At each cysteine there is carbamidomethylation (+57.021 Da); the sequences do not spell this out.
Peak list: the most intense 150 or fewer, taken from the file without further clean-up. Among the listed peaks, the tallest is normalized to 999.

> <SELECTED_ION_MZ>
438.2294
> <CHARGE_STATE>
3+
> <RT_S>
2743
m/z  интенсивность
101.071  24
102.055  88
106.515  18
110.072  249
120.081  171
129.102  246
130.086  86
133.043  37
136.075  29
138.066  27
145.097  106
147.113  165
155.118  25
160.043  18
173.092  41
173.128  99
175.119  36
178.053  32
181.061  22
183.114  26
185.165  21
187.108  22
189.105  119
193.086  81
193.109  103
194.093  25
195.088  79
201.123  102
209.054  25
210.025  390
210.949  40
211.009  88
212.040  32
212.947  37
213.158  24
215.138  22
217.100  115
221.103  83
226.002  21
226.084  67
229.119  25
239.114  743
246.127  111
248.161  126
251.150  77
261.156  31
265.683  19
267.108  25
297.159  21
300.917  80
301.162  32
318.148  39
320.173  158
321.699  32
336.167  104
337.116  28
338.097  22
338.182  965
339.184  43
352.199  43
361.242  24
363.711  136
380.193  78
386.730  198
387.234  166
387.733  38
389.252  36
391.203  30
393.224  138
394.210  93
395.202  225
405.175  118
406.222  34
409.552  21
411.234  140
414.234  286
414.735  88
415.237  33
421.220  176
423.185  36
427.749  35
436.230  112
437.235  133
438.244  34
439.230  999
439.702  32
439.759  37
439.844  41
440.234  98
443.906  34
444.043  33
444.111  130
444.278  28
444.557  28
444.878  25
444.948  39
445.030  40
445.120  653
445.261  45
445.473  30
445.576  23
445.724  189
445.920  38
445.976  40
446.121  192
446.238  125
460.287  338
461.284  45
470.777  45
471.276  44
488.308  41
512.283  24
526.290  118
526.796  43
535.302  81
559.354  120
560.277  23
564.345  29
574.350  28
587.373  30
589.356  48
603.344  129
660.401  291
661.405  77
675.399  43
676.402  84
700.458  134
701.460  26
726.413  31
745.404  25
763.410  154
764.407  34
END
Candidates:
  ENELTHDIITK	strong
Elemental formula: C56H93N15O21
Error: -0.5 ppm
Matched intensity: 15%
Bond coverage: 8 of 10
Taxon: Homo sapiens
Cleavage: one end was not made by the enzyme
Order not fixed by the main ion series: E1-N2, D7-I8
Ions assigned: y1 147.113 | y2 248.161 | y3 361.242 | y5 589.356 | y6 726.413 | y6++ 363.711 | y7++ 414.234 | y8++ 470.777 | y9++ 535.302 | y1-H2O 129.102 | y1-NH3 130.086 | y9-H2O++ 526.290 | b2-H2O 226.084 | a1 102.055 | immonium H 110.072 | y7++ iso1 414.735 | y7++ iso2 415.237 | y8++ iso1 471.276 | y9-H2O++ iso1 526.796

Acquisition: Source species: Homo sapiens. Proteins were cut into peptides with trypsin. Data were collected with HCD fragmentation on Q Exactive.